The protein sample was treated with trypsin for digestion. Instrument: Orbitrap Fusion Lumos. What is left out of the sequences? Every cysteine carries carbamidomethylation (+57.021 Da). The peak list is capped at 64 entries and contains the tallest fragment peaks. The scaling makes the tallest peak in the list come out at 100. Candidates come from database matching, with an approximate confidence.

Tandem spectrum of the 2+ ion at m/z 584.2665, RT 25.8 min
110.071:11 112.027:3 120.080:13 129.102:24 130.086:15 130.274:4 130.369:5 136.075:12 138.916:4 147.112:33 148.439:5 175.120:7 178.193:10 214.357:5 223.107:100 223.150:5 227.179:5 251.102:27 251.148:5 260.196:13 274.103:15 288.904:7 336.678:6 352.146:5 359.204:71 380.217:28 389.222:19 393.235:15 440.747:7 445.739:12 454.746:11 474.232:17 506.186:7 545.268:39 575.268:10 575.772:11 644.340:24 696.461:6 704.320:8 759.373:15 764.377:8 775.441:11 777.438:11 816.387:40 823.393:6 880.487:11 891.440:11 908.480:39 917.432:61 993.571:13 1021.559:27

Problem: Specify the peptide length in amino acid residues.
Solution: Peptide length = 11 residues.

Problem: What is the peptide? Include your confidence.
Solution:
#1 SYTGDVADPSR | 99%

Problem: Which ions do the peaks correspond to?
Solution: y1 +R 175.120; y3 +PS 359.204; y4 +D 474.232; y5 +A 545.268; y6 +V 644.340; y7 +D 759.373; y8 +G 816.387; y9 +T 917.432; b2 +SY 251.102; b3 +T 352.146; b5-18 506.186; a2 223.107; parent-18^2 575.268; internal TGD 274.103; Imm-Y 136.075; parent-18^2 isotope 575.772